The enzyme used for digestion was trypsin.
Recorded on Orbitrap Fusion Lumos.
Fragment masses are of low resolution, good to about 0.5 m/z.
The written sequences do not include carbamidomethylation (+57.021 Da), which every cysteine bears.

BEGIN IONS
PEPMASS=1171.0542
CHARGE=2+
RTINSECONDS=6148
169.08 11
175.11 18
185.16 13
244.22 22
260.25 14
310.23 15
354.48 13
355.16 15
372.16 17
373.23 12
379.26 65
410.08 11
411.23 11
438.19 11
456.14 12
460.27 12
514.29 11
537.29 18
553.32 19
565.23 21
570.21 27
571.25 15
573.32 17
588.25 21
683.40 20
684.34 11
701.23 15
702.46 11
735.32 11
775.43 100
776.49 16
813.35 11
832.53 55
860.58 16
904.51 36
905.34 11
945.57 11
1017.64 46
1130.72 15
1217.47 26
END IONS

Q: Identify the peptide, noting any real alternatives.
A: QDQTDIEM[Oxidation]FSLLEPIADGFR (prob. 99%)

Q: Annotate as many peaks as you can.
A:
y_7: 775.43
y_3: 379.26
y_9: 1017.64
y_8: 904.51
b_5-H2O: 570.21
b_2: 244.22
b_5: 588.25
y_5: 565.23
y_1: 175.11
b_3: 372.16
y_7 M+1: 776.49
b_6: 701.23
b_3-NH3: 355.16
y_10: 1130.72
b_4-NH3: 456.14
b_7-NH3: 813.35
y_8 M+1: 905.34